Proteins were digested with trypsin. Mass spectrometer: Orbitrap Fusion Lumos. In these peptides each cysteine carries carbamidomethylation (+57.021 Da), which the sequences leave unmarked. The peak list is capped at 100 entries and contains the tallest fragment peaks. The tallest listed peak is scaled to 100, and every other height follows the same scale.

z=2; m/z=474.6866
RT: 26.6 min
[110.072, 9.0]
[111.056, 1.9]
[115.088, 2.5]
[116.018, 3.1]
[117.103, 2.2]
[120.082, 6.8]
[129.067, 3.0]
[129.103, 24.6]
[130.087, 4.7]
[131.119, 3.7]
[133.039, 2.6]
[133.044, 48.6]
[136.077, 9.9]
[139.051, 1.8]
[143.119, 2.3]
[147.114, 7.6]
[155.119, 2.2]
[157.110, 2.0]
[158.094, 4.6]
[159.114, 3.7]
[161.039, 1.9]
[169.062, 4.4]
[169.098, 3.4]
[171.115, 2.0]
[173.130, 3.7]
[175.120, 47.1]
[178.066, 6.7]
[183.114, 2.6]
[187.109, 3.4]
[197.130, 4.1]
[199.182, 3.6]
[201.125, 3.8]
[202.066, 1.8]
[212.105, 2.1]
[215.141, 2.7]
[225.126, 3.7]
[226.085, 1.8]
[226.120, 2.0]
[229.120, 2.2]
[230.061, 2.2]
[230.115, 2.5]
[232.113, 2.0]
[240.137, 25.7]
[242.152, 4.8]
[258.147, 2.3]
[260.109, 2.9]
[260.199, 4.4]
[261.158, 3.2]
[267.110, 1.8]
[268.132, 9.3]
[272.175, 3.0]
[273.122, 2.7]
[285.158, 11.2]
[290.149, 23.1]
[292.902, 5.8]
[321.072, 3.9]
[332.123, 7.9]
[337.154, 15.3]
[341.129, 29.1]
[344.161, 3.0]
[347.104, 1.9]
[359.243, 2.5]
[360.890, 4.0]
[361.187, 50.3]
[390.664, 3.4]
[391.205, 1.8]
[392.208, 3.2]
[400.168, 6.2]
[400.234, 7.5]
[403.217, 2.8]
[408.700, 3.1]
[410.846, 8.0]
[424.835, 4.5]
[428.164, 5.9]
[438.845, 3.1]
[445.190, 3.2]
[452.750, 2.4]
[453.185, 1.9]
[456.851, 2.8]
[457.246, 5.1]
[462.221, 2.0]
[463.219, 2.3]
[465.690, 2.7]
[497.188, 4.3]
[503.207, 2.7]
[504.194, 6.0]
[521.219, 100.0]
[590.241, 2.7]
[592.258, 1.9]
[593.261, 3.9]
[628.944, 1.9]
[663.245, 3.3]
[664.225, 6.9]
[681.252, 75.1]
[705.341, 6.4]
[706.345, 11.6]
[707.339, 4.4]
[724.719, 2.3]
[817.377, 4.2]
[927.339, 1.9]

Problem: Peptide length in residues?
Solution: 8 residues.

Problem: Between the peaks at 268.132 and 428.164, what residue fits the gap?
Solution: With a residue mass of 160.031, cysteine (C) with carbamidomethylation matches the gap of 160.032.

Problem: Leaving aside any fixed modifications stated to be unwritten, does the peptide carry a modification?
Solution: Yes - cyclisation to pyroglutamate on the N-terminus.

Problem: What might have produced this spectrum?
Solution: [Gln->pyro-Glu]-QGVCCADR
Chance of being right: 0.99

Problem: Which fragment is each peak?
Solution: 521.219 [y4+], 681.252 [y5+], 361.187 [y3+], 133.044 [imm. C(cam)], 175.120 [y1+], 341.129 [y5++], 240.137 [a3+], 290.149 [y2+], 268.132 [b3+], 332.123 [y5-H2O++], 664.225 [y5-NH3+], 400.168 [a4+], 504.194 [y4-NH3+], 428.164 [b4+], 158.094 [y1-NH3+], 169.062 [b2+], 321.072 [internal CC], 390.664 [y6++], 663.245 [y5-H2O+], 344.161 [y3-NH3+], 260.109 [internal VC], 465.690 [p-H2O++], 273.122 [y2-NH3+], 503.207 [y4-H2O+], 232.113 [internal VC-CO], 157.110 [y1-H2O+], 347.104 [internal CAD]

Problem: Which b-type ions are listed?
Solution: b2, b3 and b4.